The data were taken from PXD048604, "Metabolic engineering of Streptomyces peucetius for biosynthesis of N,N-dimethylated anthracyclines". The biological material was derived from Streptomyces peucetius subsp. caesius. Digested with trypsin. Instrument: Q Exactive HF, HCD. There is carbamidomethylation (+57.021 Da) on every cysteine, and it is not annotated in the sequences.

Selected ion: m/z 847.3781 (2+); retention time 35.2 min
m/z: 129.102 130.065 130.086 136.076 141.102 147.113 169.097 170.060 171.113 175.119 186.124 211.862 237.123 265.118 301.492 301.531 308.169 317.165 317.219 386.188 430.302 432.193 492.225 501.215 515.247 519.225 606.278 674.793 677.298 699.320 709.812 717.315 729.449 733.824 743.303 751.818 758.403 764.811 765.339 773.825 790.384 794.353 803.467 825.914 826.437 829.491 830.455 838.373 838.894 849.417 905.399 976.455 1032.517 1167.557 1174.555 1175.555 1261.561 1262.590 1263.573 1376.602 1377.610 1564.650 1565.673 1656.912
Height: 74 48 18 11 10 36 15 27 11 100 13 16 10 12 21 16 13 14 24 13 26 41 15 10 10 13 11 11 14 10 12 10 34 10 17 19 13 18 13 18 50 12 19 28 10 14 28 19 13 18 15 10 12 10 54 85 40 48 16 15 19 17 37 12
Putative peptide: unidentified